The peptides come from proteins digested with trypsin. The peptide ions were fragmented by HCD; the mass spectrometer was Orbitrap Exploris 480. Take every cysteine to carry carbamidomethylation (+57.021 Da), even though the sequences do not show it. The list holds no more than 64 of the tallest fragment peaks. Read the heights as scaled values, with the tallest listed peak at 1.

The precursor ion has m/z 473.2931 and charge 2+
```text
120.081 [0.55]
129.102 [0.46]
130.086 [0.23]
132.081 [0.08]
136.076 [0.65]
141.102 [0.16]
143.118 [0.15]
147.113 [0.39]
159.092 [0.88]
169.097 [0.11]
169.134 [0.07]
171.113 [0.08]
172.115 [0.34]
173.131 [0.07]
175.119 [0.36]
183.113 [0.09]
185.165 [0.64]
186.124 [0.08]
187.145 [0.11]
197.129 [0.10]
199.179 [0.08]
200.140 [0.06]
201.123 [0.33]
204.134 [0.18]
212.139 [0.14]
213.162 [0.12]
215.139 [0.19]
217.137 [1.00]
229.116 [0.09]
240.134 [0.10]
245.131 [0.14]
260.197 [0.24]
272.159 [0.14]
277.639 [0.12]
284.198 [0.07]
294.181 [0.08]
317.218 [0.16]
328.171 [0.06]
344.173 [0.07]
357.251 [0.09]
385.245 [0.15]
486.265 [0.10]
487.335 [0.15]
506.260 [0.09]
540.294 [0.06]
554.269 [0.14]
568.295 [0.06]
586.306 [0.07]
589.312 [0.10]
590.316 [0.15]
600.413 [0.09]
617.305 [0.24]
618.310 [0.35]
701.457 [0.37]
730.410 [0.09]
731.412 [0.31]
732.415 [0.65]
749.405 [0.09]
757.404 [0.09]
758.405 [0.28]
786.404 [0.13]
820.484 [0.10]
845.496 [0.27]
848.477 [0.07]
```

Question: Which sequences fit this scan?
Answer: MITIGLIGK
How sure: confident, 98%
Next best: n/a

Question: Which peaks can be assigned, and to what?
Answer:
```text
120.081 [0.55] [n/a]
129.102 [0.46] [y1-H2O]
130.086 [0.23] [y1-NH3]
132.081 [0.08] [n/a]
136.076 [0.65] [n/a]
141.102 [0.16] [n/a]
143.118 [0.15] [n/a]
147.113 [0.39] [y1]
159.092 [0.88] [n/a]
169.097 [0.11] [n/a]
169.134 [0.07] [n/a]
171.113 [0.08] [n/a]
172.115 [0.34] [n/a]
173.131 [0.07] [n/a]
175.119 [0.36] [n/a]
183.113 [0.09] [n/a]
185.165 [0.64] [n/a]
186.124 [0.08] [y2-H2O]
187.145 [0.11] [n/a]
197.129 [0.10] [n/a]
199.179 [0.08] [n/a]
200.140 [0.06] [n/a]
201.123 [0.33] [n/a]
204.134 [0.18] [y2]
212.139 [0.14] [n/a]
213.162 [0.12] [n/a]
215.139 [0.19] [n/a]
217.137 [1.00] [a2]
229.116 [0.09] [n/a]
240.134 [0.10] [n/a]
245.131 [0.14] [b2]
260.197 [0.24] [n/a]
272.159 [0.14] [n/a]
277.639 [0.12] [n/a]
284.198 [0.07] [n/a]
294.181 [0.08] [n/a]
317.218 [0.16] [y3]
328.171 [0.06] [b3-H2O]
344.173 [0.07] [n/a]
357.251 [0.09] [n/a]
385.245 [0.15] [n/a]
486.265 [0.10] [n/a]
487.335 [0.15] [n/a]
506.260 [0.09] [n/a]
540.294 [0.06] [n/a]
554.269 [0.14] [n/a]
568.295 [0.06] [n/a]
586.306 [0.07] [n/a]
589.312 [0.10] [n/a]
590.316 [0.15] [n/a]
600.413 [0.09] [y6]
617.305 [0.24] [n/a]
618.310 [0.35] [n/a]
701.457 [0.37] [y7]
730.410 [0.09] [n/a]
731.412 [0.31] [n/a]
732.415 [0.65] [n/a]
749.405 [0.09] [n/a]
757.404 [0.09] [n/a]
758.405 [0.28] [n/a]
786.404 [0.13] [n/a]
820.484 [0.10] [n/a]
845.496 [0.27] [n/a]
848.477 [0.07] [n/a]
```

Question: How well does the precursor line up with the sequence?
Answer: m/z (calc) = 473.2937; error = -1.3 ppm.

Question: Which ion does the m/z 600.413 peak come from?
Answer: At m/z 600.413: y6, corresponding to the last 6 residues (IGLIGK), charge 1+.